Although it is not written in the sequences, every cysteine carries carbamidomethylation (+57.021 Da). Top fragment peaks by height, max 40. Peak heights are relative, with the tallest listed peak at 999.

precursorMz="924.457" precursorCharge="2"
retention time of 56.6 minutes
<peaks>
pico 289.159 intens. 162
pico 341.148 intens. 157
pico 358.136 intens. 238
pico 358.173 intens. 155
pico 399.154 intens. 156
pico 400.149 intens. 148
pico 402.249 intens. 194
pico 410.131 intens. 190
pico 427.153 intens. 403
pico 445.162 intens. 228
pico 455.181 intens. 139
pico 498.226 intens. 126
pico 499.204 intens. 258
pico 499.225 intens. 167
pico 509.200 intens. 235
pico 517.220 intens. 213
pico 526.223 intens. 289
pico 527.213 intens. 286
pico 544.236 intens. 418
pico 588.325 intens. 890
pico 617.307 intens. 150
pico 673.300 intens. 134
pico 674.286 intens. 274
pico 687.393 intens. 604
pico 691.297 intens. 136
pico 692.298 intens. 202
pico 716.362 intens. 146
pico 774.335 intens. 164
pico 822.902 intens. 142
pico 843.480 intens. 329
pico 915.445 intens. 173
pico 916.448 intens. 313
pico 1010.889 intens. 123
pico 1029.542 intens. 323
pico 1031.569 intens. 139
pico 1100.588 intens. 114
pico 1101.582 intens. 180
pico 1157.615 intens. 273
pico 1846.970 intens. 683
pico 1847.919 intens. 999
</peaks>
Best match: ADGNSVFGAGEGVVWLNR
Match confidence: 99%
PTMs: none; Theoretical neutral mass: 1846.8962 Da; Matched intensity: 54%; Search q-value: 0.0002; Neutral mass: 1846.899 Da; Residues the ladder does not order: A1-N4, G10-E11, G12-V13, N17-R18
Peak identities: y2 at 289.159 | y3 at 402.249 | y4 at 588.325 | y5 at 687.393 | y7 at 843.480 | y9 at 1029.542 | y10 at 1100.588 | y11 at 1157.615 | b4 at 358.136 | b5 at 445.162 | b6 at 544.236 | b7 at 691.297 | y16-NH3^2 at 822.902 | b5-H2O at 427.153 | b6-H2O at 526.223 | b6-NH3 at 527.213 | b7-H2O at 673.300 | b7-NH3 at 674.286 | precursor-H2O^2 at 915.445 | internal GNSV at 358.173

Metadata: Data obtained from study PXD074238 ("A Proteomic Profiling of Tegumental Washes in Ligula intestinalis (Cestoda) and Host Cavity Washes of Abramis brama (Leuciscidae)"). The sample: extract: PBS wash with protease inhibitors. The protein sample was treated with trypsin for digestion. Data were collected on timsTOF Pro.